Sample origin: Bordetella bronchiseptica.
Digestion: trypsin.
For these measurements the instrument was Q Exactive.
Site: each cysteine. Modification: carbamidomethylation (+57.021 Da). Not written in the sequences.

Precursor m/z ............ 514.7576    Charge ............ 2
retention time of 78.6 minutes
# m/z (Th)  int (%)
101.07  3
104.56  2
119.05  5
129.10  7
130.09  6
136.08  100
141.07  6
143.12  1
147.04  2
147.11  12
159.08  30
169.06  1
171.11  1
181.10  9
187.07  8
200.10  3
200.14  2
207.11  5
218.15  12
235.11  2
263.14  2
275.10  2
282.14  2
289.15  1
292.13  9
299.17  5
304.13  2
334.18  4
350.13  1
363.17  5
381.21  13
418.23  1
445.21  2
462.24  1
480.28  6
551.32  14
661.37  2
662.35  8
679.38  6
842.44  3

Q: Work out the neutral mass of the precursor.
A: From (m/z − 1.00728) × 2 we get 1027.501 Da.

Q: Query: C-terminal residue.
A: Residue: lysine (K).

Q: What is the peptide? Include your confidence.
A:
1. DAYQAVYAK - 0.99

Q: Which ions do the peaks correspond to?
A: {"imm(Y)": 136.08, "a2": 159.08, "y5": 551.32, "y3": 381.21, "y2": 218.15, "y1": 147.11, "int. YQ": 292.13, "b2": 187.07, "y6-NH3": 662.35, "y1-H2O": 129.10, "y6": 679.38, "y1-NH3": 130.09, "y4": 480.28, "int. QAV": 299.17, "int. AYQ": 363.17, "int. AY-CO": 207.11, "int. AVY": 334.18, "int. QA": 200.10, "y7": 842.44, "imm(Q)": 101.07, "int. VY": 263.14, "y2-H2O": 200.14, "int. AY": 235.11, "int. AV": 171.11, "b2-H2O": 169.06, "int. AV-CO": 143.12, "b3": 350.13}

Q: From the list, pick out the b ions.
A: b2 and b3.

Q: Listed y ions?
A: y1, y2, y3, y4, y5, y6 and y7.